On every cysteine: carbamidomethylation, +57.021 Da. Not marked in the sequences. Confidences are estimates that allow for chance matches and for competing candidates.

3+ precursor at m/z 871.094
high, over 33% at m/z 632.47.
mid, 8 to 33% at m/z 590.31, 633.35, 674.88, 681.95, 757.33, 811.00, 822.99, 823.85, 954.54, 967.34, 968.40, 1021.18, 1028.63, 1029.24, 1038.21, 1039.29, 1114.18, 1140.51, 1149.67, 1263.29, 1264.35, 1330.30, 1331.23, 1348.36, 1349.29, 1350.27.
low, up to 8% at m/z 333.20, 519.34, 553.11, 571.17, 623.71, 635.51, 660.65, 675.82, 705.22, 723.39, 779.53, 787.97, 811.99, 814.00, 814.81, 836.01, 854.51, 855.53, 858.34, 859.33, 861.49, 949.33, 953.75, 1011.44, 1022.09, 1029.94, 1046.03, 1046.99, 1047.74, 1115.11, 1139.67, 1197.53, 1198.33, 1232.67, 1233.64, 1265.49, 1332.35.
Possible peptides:
1. EALAWPHAPFEVPQAVYDAWDAK (99%)
Formula: C124H171N29O34 | Monoisotopic mass: 2610.2543 Da | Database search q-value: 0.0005 | Protein: Transketolase (Rpic_2989, B2UCA7) | Observed mass: 2610.260 Da | Order not shown by the fragments: E1-L3, P6-E11, V16-Y17, W20-K23
Labelled peaks: {"y11 2+": 632.47, "b12": 1348.36, "b12 2+": 674.88, "b15 2+": 822.99, "b12 isotope": 1349.29, "y9-NH3 or y18 2+": 1021.18, "y11": 1263.29, "y20-H2O 2+ or b20 2+": 1140.51, "y11 isotope": 1264.35, "y19 2+": 1114.18, "y12 2+": 681.95, "y20 2+": 1149.67, "y8": 967.34, "y9": 1038.21, "b19 2+": 1046.99, "b17 2+": 953.75, "b5": 571.17, "y6": 705.22, "b5-H2O": 553.11, "b13 2+": 723.39, "b18 2+": 1011.44}

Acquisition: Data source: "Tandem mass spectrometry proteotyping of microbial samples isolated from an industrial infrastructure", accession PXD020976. Cell pellets lysed in LDS buffer with bead-beating, short SDS-PAGE migration, in-gel trypsin digestion, nanoLC C18 gradient, LTQ-Orbitrap XL MS/MS. Cleavage enzyme: trypsin. Expect fragment mass errors of up to 0.5 m/z.